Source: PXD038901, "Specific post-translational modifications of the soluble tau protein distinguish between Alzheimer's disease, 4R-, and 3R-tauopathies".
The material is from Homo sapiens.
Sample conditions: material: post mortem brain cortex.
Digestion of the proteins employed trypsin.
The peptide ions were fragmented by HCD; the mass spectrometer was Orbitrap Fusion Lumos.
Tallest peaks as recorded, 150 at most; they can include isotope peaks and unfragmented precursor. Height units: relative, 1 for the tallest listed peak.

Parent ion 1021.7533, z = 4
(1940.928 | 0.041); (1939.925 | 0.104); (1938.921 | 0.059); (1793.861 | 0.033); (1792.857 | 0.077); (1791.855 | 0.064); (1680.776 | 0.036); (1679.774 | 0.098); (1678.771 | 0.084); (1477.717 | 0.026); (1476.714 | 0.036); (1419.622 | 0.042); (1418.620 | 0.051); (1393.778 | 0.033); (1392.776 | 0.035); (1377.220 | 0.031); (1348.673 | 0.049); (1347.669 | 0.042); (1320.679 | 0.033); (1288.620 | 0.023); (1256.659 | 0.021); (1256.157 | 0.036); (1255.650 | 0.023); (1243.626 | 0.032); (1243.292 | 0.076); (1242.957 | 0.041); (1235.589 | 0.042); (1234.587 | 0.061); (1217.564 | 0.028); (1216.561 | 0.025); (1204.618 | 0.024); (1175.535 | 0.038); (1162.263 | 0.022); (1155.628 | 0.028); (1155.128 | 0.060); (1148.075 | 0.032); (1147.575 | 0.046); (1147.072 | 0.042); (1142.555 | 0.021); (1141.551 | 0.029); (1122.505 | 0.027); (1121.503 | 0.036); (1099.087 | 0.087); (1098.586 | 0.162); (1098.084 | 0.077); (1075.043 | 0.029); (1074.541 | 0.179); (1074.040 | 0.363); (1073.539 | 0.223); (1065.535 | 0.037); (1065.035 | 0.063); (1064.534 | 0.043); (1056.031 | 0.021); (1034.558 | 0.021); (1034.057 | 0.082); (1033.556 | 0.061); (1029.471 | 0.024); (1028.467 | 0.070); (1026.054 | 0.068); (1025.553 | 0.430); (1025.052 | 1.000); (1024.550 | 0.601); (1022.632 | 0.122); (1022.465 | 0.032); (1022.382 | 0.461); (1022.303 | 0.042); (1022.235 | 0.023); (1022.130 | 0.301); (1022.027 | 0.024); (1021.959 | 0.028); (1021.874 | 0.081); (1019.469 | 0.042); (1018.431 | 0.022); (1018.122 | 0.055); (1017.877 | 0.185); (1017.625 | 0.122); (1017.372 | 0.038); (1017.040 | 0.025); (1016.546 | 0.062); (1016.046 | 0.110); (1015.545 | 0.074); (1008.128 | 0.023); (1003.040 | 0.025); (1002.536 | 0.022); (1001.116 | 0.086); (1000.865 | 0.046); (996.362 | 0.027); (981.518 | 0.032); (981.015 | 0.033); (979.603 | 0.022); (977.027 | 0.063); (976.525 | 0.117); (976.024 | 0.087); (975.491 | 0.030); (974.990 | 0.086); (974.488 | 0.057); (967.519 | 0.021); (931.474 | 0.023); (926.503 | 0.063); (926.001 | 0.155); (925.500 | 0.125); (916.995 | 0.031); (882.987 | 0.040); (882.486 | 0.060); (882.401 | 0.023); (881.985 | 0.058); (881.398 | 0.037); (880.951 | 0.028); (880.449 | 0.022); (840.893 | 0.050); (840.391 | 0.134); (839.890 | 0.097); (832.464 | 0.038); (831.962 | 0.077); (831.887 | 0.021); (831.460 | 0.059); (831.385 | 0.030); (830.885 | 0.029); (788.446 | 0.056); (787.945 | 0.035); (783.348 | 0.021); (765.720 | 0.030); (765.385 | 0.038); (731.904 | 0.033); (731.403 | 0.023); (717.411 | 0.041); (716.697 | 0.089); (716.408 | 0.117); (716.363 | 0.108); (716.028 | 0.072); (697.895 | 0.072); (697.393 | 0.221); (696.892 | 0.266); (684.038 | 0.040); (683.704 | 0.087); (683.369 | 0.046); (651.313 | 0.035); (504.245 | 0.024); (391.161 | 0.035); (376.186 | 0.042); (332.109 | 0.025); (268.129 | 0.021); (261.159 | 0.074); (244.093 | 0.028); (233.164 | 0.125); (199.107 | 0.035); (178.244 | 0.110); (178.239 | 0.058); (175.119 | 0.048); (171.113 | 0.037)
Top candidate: LFDQFFGEHLLESDLFPTSTSLS[+79.9663]PFYLRPPSFLR
Match confidence: secure
Monoisotopic mass: 4082.9860 Da
Protein match: Alpha-crystallin B chain (CRYAB, P02511)
Position in protein: 23-56
Organism: Homo sapiens
Fragment ions:
m/z 1025.052: y18-H3PO4^2 M+1
m/z 1024.550: y18-H3PO4^2
m/z 1025.553: y18-H3PO4^2 M+2
m/z 1074.040: y18^2 M+1
m/z 696.892: y11^2
m/z 1073.539: y18^2
m/z 697.393: y11^2 M+1
m/z 1074.541: y18^2 M+2
m/z 1098.586: y19-H3PO4^2 M+1
m/z 926.001: y16-H3PO4^2 M+1
m/z 840.391: b14^2 M+1
m/z 233.164: a2
m/z 925.500: y16-H3PO4^2
m/z 716.408: y6
m/z 976.525: y17-H3PO4^2 M+1
m/z 716.363: y18^3 M+1
m/z 1939.925: b16 M+1
m/z 1679.774: b14 M+1
m/z 839.890: b14^2
m/z 716.697: y18^3 M+2
m/z 976.024: y17-H3PO4^2
m/z 1099.087: y19-H3PO4^2 M+2
m/z 974.990: y16^2 M+1
m/z 1678.771: b14
m/z 1792.857: b15 M+1
m/z 1098.084: y19-H3PO4^2
m/z 831.962: y14-H3PO4^2 M+1
m/z 261.159: b2
m/z 716.028: y18^3
m/z 697.895: y11^2 M+2
m/z 1026.054: y18-H3PO4^2 M+3
m/z 1791.855: b15
m/z 1065.035: y18-NH3^2
m/z 977.027: y17-H3PO4^2 M+2
m/z 926.503: y16-H3PO4^2 M+2
m/z 1234.587: b10
m/z 882.486: y15-H3PO4^2 M+1
m/z 1938.921: b16
m/z 831.460: y14-H3PO4^2
m/z 881.985: y15-H3PO4^2
m/z 974.488: y16^2
m/z 788.446: y13-H3PO4^2 M+1
m/z 840.893: b14^2 M+2
m/z 1348.673: b11 M+1
m/z 175.119: y1
m/z 1147.575: y19^2 M+1
m/z 1064.534: y18-H2O^2
m/z 1235.589: b10 M+1
m/z 1147.072: y19^2
m/z 1347.669: b11
m/z 376.186: b3
m/z 717.411: y6 M+1
m/z 1940.928: b16 M+2
m/z 882.987: y15-H3PO4^2 M+2
m/z 832.464: y14-H3PO4^2 M+2
m/z 1065.535: y18-NH3^2 M+1
m/z 1121.503: b9
m/z 1476.714: b12
m/z 1256.157: y22-H3PO4^2 M+1
m/z 1680.776: b14 M+2
m/z 651.313: b5
m/z 1392.776: y11
m/z 391.161: internal FDQ
m/z 787.945: y13-H3PO4^2
m/z 731.904: y12-H3PO4^2 M+1
m/z 1393.778: y11 M+1
m/z 1793.861: b15 M+2
m/z 1148.075: y19^2 M+2
m/z 975.491: y16^2 M+2
m/z 831.385: b14-H2O^2 M+1
m/z 1075.043: y18^2 M+3
m/z 830.885: b14-H2O^2
m/z 880.951: y14^2 M+1
m/z 1217.564: b10-NH3
m/z 1122.505: b9 M+1
m/z 1477.717: b12 M+1
m/z 332.109: internal ESD
m/z 504.245: b4
m/z 1255.650: y22-H3PO4^2
m/z 731.403: y12-H3PO4^2
m/z 880.449: y14^2
m/z 831.887: b14-H2O^2 M+2
m/z 1256.659: y22-H3PO4^2 M+2